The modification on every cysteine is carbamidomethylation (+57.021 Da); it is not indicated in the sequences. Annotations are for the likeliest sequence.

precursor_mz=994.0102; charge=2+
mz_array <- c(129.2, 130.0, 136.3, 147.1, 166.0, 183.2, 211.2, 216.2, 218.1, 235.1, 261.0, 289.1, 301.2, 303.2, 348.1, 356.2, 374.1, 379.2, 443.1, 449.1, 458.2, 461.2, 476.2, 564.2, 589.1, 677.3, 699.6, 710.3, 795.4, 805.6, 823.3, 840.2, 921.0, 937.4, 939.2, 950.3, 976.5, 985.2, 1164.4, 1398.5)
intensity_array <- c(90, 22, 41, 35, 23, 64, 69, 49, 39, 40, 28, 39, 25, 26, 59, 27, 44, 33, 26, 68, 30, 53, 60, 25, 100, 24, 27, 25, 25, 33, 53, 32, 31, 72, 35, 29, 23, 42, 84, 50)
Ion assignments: 147.1 y1, 218.1 y2, 289.1 y3, 449.1 y4, 564.2 y5, 677.3 y6, 840.2 y7, 939.2 y8, 1164.4 y10, 1398.5 y12, 699.6 y12^2, 937.4 y16^2, 211.2 b2, 374.1 b3, 461.2 b4, 589.1 b5, 823.3 b7, 921.0 b16^2, 356.2 b3-H2O, 443.1 b4-H2O, 183.2 a2, 795.4 a7, 985.2 precursor-H2O^2, 136.3 imm. Y
Ranking: {"LPYSKPHPQVYLDCAAK": "99%"}
Modified residues: only the fixed ones | Molecular formula: C91H139N23O25S | Calculated mass: 1986.0033 Da | Matched intensity: 65% | Bond coverage: 14 of 16 | Observed mass: 1986.006 Da | Order taken from the database: P6-H7, P8-Q9

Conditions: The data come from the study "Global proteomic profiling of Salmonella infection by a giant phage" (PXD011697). Taxonomy: Salmonella phage SPN3US. Recorded for this sample: material: cells; medium: M9CA medium with glucose. Protease: trypsin. Instrument = Orbitrap Fusion Lumos. Expect fragment mass errors of up to 0.5 m/z.